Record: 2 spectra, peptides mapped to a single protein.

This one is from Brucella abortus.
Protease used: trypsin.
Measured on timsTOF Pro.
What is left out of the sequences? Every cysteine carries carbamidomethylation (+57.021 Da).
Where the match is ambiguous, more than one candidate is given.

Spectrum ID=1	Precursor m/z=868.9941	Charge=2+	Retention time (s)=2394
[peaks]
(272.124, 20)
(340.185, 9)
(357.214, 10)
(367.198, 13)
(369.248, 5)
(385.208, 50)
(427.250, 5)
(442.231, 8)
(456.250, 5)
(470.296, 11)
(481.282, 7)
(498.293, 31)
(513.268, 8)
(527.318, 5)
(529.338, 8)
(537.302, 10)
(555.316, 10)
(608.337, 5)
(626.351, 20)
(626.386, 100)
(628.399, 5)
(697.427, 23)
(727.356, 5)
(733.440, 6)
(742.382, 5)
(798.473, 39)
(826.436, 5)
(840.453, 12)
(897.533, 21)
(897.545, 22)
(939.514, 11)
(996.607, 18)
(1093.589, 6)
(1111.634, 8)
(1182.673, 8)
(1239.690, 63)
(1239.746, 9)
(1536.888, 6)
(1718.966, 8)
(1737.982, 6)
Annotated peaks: 626.386: y6 | 1239.690: y13 | 385.208: b4 | 798.473: y8 | 498.293: b5 | 697.427: y7 | 897.545: y9 | 272.124: b3 | 626.351: b7 | 996.607: y10 | 367.198: b4-H2O | 840.453: b9 | 470.296: a5 | 939.514: b10 | 357.214: a4 | 537.302: b6-H2O | 555.316: b6 | 1111.634: y11 | 529.338: y5 | 1182.673: y12 | 733.440: y15²⁺ | 1536.888: y16 | 1093.589: b12-H2O | 369.248: int. AALI | 527.318: a6 | 608.337: b7-H2O
ID: EAALIGADVVTAPPATLK - 99%

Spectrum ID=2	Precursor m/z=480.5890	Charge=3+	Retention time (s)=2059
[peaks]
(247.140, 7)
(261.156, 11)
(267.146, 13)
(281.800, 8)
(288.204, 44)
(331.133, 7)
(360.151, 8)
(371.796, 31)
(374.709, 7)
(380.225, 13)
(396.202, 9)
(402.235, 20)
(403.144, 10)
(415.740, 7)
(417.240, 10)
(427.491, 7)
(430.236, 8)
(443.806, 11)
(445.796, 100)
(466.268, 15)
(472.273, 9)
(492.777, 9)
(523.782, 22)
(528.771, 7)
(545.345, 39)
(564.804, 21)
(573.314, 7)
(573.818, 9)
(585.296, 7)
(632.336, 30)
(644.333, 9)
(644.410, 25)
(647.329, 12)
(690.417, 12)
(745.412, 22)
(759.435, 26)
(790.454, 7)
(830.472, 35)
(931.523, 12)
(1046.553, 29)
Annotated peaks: 288.204: y2 | 545.345: y4 | 830.472: y7 | 1046.553: y9 | 759.435: y6 | 644.410: y5 | 523.782: y9²⁺ | 564.804: y10-NH3²⁺ | 466.268: y8²⁺ | 267.146: a2 | 380.225: y6²⁺ | 931.523: y8 | 417.240: y3 | 403.144: int. DTAD | 573.818: y10²⁺ 13C | 573.314: y10²⁺ | 415.740: y7²⁺
ID: FFVDTADVKEIR - 99%

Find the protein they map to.
Probable transaldolase (tal, Q57B82).

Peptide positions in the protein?
FFVDTADVKEIR (3-14), EAALIGADVVTAPPATLK (173-190).

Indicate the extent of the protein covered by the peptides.
Of 217 residues, they cover 30 (14%).